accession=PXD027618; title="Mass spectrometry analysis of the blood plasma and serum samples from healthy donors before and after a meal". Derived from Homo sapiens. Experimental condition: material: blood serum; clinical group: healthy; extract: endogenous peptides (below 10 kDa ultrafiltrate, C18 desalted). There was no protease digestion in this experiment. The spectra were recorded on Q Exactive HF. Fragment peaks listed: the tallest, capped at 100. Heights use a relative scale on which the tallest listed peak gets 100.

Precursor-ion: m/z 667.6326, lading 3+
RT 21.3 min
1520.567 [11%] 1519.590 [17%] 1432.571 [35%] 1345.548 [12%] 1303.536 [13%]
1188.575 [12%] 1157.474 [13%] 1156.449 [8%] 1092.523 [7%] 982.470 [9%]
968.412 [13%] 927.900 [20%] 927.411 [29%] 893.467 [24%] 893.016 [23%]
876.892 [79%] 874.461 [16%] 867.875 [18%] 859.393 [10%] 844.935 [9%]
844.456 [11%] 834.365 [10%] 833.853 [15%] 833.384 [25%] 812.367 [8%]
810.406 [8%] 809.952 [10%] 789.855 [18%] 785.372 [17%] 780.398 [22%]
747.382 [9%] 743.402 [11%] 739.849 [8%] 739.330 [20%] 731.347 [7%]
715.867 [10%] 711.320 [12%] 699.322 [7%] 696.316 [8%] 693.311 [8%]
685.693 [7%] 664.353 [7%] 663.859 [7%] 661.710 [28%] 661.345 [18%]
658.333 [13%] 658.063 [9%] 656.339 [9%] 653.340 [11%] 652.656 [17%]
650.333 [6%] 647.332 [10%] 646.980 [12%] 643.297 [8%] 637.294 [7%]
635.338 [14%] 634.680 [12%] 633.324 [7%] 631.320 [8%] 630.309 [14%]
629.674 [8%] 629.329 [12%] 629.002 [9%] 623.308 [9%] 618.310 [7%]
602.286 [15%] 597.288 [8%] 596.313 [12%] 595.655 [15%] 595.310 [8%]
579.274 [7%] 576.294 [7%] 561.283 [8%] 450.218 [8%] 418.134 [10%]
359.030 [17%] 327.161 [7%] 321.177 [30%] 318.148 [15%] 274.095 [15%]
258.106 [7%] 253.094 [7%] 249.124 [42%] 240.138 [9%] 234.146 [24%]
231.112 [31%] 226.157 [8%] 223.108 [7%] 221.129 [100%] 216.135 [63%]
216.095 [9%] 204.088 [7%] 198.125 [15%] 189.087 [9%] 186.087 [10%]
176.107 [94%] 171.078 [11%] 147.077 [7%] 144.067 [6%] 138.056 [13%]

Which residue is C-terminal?
That is serine (S).

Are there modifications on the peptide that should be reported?
No, none to report.

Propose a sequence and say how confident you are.
FTSSTSYNRGDSTFESKS, 99%

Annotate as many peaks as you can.
y2-18 216.14
a2 221.13
b2-18 231.11
y2 234.15
b2 249.12
b3-18 318.15
y3 321.18
y4 450.22
y5-18 579.27
y5 597.29
y13^2+ 739.33
y7 785.37
y14^2+ 789.86
y15^2+ 833.38
y16-18^2+ 867.88
y16^2+ 876.89
y17^2+ 927.41
b12 1303.54

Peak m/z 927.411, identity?
Peak at m/z 927.411, assigned y17^2+: the last 17 residues (TSSTSYNRGDSTFESKS), charge 2+.

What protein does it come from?
Fibrinogen alpha chain (FGA, P02671), residues 583 to 600.